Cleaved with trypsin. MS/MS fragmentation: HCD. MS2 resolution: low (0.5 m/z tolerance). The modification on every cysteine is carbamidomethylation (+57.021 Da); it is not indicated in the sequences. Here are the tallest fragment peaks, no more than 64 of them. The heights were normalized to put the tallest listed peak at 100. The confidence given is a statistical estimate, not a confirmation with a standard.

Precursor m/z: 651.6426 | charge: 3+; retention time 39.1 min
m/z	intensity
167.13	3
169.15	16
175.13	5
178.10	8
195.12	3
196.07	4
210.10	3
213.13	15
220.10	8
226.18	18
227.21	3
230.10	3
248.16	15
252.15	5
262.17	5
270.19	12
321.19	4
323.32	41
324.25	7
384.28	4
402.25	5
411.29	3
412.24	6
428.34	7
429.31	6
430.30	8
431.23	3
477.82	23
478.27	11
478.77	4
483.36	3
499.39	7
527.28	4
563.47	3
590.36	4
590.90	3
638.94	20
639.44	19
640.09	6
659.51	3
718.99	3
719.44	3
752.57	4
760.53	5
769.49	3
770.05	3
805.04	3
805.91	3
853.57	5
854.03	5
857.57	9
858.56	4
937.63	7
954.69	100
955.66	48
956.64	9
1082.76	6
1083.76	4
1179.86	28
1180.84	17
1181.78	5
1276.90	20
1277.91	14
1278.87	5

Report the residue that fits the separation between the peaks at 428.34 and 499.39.
Spacing 71.05 -> alanine (A), residue mass 71.04.

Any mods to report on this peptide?
Nope.

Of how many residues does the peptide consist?
18 residues long.

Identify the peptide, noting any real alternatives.
SCPATCPPKPPTCAPGVR (confidence 0.99)

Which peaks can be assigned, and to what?
y4+ 428.34, y5+ 499.39, y6+ 659.51, y7+ 760.53, y8+ 857.57, y9+ 954.69, y9++ 477.82, y10+ 1082.76, y11+ 1179.86, y11++ 590.36, y12+ 1276.90, y14++ 769.49, y15++ 805.04, b2+ 248.16, b2-H2O+ 230.10, a2+ 220.10, y12++ or b12-H2O++ 638.94, y8+ 13C 858.56, y9+ 13C 955.66, y10+ 13C 1083.76, y11+ 13C 1180.84, y12+ 13C 1277.91

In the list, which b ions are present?
b2.

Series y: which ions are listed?
y4, y5, y6, y7, y8, y9, y10, y11, y12, y14 and y15.

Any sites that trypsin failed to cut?
Count: 0.

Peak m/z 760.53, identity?
The ion observed at m/z 760.53 is y7+. It represents the last 7 residues (TCAPGVR), charge 1+.